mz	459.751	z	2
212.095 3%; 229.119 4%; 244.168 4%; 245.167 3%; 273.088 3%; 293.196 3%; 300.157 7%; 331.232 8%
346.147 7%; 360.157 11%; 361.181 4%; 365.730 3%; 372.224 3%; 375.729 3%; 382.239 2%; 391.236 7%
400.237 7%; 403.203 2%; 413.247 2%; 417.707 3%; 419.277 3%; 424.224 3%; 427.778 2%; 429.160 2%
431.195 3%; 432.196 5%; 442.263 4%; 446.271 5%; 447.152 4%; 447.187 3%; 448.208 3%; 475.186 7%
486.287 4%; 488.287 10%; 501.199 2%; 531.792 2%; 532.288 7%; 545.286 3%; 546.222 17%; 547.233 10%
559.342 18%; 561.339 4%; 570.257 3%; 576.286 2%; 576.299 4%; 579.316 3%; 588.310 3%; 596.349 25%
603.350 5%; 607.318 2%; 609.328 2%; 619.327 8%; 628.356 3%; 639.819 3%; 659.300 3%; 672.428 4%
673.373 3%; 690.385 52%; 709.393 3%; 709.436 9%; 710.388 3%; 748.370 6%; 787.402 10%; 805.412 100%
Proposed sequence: IDMVEALK, probability 99%
Modified residues: none | Monoisotopic mass: 917.4892 Da | Backbone bonds with an ion: 5 of 7 | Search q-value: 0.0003
Peak identities:
ion	m/z
y3	331.232
y5	559.342
y6	690.385
y7	805.412
y7(2+)	403.203
b2	229.119
b3	360.157
b6	659.300
y4-H2O	442.263
y7-H2O	787.402
b5-H2O	570.257
int. MVEA	431.195
int. DMVE	475.186

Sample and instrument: Source organism: Phocaeicola dorei CL02T00C15. The study asks how Bacteroides species change Clostridioides difficile toxin expression in mixed biofilms. Proteomics compares Phocaeicola (Bacteroides) dorei biofilms grown alone with biofilms co-cultured with C. difficile, three biological replicates each. Sample conditions: strain: CL02T00C15; medium: SAB+ broth. Proteolysis was carried out with trypsin. Recorded on timsTOF Pro.